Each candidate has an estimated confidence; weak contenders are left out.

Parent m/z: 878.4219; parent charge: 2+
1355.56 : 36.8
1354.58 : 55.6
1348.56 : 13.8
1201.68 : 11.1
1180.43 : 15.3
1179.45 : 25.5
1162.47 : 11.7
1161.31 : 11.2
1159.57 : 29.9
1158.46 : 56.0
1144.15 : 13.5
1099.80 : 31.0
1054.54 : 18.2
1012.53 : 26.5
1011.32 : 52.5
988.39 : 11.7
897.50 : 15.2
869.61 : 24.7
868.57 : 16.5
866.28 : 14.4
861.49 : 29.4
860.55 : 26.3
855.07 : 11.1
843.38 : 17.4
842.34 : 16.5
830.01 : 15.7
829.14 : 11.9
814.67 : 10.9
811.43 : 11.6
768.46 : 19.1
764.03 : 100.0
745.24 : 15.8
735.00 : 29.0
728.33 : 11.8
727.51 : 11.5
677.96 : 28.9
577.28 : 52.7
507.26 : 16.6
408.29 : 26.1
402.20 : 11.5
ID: TGENPVFNENFVFNK
Estimated probability: 99%
PTMs: none; Formula: C80H114N20O25; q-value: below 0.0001
Peaks accounted for:
1355.56 : 36.8 y_11 M+1
1354.58 : 55.6 y_11
1348.56 : 13.8 b_12
1201.68 : 11.1 ?
1180.43 : 15.3 ?
1179.45 : 25.5 ?
1162.47 : 11.7 ?
1161.31 : 11.2 ?
1159.57 : 29.9 y_9 M+1
1158.46 : 56.0 y_9
1144.15 : 13.5 ?
1099.80 : 31.0 ?
1054.54 : 18.2 ?
1012.53 : 26.5 ?
1011.32 : 52.5 y_8
988.39 : 11.7 b_9
897.50 : 15.2 y_7
869.61 : 24.7 precursor-H2O++
868.57 : 16.5 ?
866.28 : 14.4 ?
861.49 : 29.4 ?
860.55 : 26.3 ?
855.07 : 11.1 ?
843.38 : 17.4 ?
842.34 : 16.5 b_8-NH3
830.01 : 15.7 ?
829.14 : 11.9 ?
814.67 : 10.9 ?
811.43 : 11.6 ?
768.46 : 19.1 y_6
764.03 : 100.0 ?
745.24 : 15.8 b_7
735.00 : 29.0 y_12++
728.33 : 11.8 b_7-NH3
727.51 : 11.5 ?
677.96 : 28.9 y_11++
577.28 : 52.7 ?
507.26 : 16.6 y_4
408.29 : 26.1 y_3
402.20 : 11.5 b_4

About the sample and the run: Species of origin: Magallana gigas. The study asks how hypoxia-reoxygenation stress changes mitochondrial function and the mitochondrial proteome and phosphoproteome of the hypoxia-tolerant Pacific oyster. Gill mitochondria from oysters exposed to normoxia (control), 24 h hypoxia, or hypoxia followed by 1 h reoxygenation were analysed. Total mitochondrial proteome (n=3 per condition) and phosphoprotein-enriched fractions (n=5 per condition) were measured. Sample details: material: gill mitochondria; extract: phosphoprotein-enriched mitochondrial proteins. Proteolysis: trypsin. The fragment scans are low resolution (about ±0.5 m/z).